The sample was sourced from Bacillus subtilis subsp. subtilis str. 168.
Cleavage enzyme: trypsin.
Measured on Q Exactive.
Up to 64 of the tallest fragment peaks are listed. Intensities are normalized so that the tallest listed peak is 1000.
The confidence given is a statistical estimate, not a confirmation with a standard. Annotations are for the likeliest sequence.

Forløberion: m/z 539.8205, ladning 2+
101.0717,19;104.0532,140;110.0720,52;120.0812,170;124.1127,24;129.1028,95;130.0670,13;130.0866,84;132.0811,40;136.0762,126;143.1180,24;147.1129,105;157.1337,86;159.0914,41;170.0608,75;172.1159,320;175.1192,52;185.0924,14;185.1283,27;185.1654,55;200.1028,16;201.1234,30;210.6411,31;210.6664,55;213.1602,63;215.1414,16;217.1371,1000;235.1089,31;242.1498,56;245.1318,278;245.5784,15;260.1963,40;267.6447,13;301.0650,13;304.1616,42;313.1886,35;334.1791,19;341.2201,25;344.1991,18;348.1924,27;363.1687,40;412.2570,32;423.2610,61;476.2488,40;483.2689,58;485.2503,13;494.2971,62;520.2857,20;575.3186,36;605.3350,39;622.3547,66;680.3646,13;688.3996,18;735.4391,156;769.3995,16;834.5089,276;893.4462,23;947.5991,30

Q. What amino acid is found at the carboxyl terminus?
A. Lysine, symbol K.

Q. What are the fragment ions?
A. {"y1": 147.1129, "y2": 260.1963, "y3": 423.2610, "y4": 494.2971, "y5": 622.3547, "y6": 735.4391, "y7": 834.5089, "y8": 947.5991, "b2": 245.1318, "b3": 344.1991, "y1-H2O": 129.1028, "y1-NH3": 130.0866, "y5-NH3": 605.3350, "a2": 217.1371, "internal IV-CO": 185.1654, "internal QA": 200.1028, "internal IV": 213.1602, "internal AY": 235.1089, "internal LQ": 242.1498, "internal LQA": 313.1886, "internal VLQ": 341.2201, "internal AYI": 348.1924, "internal QAY": 363.1687, "internal VLQA": 412.2570, "internal LQAY": 476.2488, "Imm-Q": 101.0717, "Imm-M": 104.0532, "Imm-Y": 136.0762}

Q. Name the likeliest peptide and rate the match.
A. MIVLQAYIK
Certainty: 0.99
Alternative assignments: -

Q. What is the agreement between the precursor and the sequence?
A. Taking 539.8201 as the calculated m/z, the error equals +0.7 ppm.